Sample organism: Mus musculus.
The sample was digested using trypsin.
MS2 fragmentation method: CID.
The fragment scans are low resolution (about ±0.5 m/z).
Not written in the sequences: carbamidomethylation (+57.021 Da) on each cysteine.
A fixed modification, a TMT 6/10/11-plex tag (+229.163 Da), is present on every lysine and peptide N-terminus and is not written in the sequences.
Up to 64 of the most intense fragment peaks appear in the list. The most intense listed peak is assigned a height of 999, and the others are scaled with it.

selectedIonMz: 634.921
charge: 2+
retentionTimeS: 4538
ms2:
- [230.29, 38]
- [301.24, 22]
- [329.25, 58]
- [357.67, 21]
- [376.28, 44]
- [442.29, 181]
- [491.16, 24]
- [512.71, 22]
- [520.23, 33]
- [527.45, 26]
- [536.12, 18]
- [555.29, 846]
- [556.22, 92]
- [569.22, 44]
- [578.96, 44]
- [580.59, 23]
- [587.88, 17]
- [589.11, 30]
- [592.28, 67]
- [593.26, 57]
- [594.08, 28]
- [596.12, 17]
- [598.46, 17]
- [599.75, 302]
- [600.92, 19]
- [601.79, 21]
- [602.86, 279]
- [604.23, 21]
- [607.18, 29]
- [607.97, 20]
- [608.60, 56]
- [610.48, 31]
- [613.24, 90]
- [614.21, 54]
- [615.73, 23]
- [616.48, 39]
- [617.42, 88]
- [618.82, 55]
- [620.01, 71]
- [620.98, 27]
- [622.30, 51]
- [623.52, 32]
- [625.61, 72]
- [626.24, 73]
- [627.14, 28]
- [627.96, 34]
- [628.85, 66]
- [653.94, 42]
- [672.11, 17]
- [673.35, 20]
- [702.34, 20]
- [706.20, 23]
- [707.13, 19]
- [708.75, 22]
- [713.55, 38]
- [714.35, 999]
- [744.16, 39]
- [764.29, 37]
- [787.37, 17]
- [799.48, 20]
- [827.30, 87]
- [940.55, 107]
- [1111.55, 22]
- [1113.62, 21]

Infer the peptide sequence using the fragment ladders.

The precursor at m/z 634.921 with charge 2+ has a neutral mass of 1267.827 Da.

y ions in order from the C-terminus, measured from water plus a proton (19.018):
y1 376.28: +357.26 = K(+229.16)
y3 520.23: +143.95 = maybe G + S; order not shown
y4 617.42: +97.19 = P
y5 714.35: +96.93 = P
y6 827.30: +112.95 = L/I
y7 940.55: +113.25 = L/I
MH+ exceeds the last y ion by 328.28, corresponding to V with the terminal +229.16

b ions read from the N-terminal end; the starting point is a proton (1.007):
b1 329.25: +328.24 = V with the terminal +229.16
b2 442.29: +113.04 = L/I
b3 555.29: +113.00 = L/I

These singly charged ions give only part of the sequence: VLLPP[143.95]K. Mass does not tell L from I, so L stands for either.

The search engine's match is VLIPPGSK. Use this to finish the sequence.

GS weighs 144.053, for the gap of 143.95.
Whole peptide: calculated 1267.827 Da, measured 1267.827.

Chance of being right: 99%
Identified fragments:
301.24  a1
329.25  b1
357.67  y5^2
376.28  y1
442.29  b2
520.23  y3
527.45  a3
555.29  b3
556.22  b3 M+1
617.42  y4
714.35  y5
827.30  y6
940.55  y7